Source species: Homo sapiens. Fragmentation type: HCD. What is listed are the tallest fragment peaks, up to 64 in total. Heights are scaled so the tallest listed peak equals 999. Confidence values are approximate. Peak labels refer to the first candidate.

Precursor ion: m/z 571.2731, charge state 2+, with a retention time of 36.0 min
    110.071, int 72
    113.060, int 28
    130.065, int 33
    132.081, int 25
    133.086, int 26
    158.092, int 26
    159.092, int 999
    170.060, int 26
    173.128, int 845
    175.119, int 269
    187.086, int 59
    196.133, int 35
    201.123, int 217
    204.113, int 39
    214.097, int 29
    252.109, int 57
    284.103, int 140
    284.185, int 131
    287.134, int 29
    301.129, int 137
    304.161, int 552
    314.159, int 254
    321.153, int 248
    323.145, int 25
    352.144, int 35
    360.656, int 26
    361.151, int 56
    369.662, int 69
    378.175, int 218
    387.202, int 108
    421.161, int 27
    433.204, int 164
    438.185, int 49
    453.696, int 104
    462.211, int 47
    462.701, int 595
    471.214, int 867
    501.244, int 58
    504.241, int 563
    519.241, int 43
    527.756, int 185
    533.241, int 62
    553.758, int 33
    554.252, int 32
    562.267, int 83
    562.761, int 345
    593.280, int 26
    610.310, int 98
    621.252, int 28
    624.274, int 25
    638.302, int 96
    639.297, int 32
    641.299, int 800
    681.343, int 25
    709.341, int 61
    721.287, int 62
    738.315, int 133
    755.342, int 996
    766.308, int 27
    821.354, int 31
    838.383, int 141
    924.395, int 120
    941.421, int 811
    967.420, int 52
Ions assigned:
- W immonium, 159.092
- y6, 755.342
- y7^2+, 471.214
- a2, 173.128
- y7, 941.421
- y5, 641.299
- y7-17^2+, 462.701
- y4, 504.241
- y2, 304.161
- prec-17^2+, 562.761
- y1, 175.119
- y5^2+, 321.153
- y6^2+, 378.175
- b2, 201.123
- y8^2+, 527.756
- y3, 433.204
- b7, 838.383
- int WN, 301.129
- y6-17, 738.315
- y7-17, 924.395
- b3, 387.202
- a5, 610.310
- b5, 638.302
- prec-18^2+, 562.267
- H immonium, 110.071
- y6-17^2+, 369.662
- b6, 709.341
- b4, 501.244
- int NH, 252.109
- b8, 967.420
- int WNH, 438.185
- y7-18^2+, 462.211
- y8-17^2+, 519.241
- b7-17, 821.354
- y2-17, 287.134
- y1-17, 158.092
- int NHA, 323.145
- a6, 681.343
- y5-17, 624.274
Assignment: SLWNHAEER - 0.99
Modified residues: none | Explained intensity: 88% | Cleavages seen: 8 of 8 | Protein: F-box/LRR-repeat protein 5 (FBXL5, Q9UKA1) | Observed mass: 1140.532 Da | Order not fixed by the main ion series: none